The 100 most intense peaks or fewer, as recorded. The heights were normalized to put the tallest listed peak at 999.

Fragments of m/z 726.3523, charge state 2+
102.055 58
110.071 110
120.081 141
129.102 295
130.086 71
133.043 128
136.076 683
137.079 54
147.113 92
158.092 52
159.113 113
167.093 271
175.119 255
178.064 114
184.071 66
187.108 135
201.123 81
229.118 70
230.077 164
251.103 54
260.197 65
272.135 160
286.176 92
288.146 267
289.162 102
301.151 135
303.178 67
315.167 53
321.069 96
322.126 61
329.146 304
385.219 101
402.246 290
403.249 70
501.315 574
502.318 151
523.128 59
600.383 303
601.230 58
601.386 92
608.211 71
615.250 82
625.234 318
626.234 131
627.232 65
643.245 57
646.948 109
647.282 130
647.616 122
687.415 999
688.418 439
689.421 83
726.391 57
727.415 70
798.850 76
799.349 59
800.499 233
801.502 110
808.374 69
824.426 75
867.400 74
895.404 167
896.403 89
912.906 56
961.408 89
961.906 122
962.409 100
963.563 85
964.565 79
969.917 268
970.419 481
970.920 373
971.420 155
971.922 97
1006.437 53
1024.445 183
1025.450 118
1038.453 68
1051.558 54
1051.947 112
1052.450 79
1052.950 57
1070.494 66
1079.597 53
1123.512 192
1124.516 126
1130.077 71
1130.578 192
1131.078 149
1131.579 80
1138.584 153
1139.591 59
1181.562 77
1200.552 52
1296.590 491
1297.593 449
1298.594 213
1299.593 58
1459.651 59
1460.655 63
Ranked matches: {"(+42.01)-IN(+0.98)N(+0.98)RM(+15.99)FDVLNR": "98%"}
PTMs: acetylation on the N-terminus, deamidation on N2, deamidation on N3 and oxidation on M5
Elemental formula: C61H98N18O21S
Precursor mass error: +1.8 ppm
Intensity explained: 21%
Bonds covered: 6 of 10
Observed mass: 1450.690 Da
Order not shown by the fragments: N3-D7
Fragment assignments:
175.119  y1
289.162  y2
402.246  y3
501.315  y4
1181.562  y9
1296.590  y10
158.092  y1-NH3
272.135  y2-NH3
385.219  y3-NH3
120.081  immonium F
403.249  y3 isotope
502.318  y4 isotope
1297.593  y10 isotope
1298.594  y10 2nd isotope
1299.593  y10 3rd isotope

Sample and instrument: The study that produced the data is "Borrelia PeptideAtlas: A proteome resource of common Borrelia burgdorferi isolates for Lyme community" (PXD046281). Source species: Borreliella burgdorferi. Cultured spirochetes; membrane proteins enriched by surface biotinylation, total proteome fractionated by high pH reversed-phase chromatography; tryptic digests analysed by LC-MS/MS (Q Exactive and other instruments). Conditions of this sample: run type: fraction series; strain: B31-5A4; extract: total proteome, high pH reversed-phase fractionation; fraction: fraction 8.